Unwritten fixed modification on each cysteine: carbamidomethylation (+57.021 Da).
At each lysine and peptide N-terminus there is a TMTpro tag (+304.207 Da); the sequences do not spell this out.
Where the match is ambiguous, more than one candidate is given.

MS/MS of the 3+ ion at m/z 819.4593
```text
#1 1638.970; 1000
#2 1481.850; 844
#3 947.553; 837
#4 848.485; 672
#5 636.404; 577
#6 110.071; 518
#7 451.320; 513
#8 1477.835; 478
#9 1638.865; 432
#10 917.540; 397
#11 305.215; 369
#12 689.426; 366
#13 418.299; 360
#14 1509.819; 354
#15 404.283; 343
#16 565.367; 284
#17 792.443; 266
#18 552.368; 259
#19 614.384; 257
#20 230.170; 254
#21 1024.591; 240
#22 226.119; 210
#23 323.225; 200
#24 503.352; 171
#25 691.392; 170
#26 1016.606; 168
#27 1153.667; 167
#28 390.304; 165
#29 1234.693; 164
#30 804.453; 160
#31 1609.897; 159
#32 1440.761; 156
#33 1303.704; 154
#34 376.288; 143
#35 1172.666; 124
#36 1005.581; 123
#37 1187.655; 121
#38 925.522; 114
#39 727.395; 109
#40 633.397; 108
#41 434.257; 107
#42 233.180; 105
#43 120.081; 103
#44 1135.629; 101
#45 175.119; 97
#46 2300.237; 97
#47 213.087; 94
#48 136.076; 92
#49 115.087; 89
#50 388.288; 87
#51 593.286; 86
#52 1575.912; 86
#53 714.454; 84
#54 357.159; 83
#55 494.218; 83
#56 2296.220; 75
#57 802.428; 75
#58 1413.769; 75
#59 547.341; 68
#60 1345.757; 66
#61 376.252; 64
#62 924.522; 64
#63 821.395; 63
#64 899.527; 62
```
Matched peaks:
ion	m/z
y1	451.32
y2	552.37
y3	689.43
y4	804.45
y5	917.54
y6	1016.61
y7	1153.67
y10	1509.82
b1	418.30
b2	565.37
b3	636.40
b5	848.49
b6	947.55
b8	1172.67
b9	1303.70
b10	1440.76
y5-H2O	899.53
a1	390.30
int PD	213.09
int PQ	226.12
int PQM	357.16
int PQMH	494.22
int PQMHV	593.29
immonium H	110.07
immonium F	120.08
tag ion	305.22
Likeliest peptide: IFAPDVPQMHVIDHTK
Assignment confidence: secure
Not ruled out: -
Formula: C100[13C]14H180N24[15N]4O29S
Monoisotopic mass: 2455.3543 Da
Error: +0.7 ppm
Intensity explained: 50%

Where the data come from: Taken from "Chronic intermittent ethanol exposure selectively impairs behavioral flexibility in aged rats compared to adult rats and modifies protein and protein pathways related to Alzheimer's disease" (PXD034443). Sample origin: Rattus norvegicus. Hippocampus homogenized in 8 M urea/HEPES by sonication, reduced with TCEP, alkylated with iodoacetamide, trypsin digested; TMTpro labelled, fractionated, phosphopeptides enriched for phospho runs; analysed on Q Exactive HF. Conditions of this sample: material: hippocampus; time: young adult (8 weeks old at start); tmt mix: ethanol gavage and water gavage rats; fraction: 9. The protease here was trypsin. Instrument for these spectra: Q Exactive HF.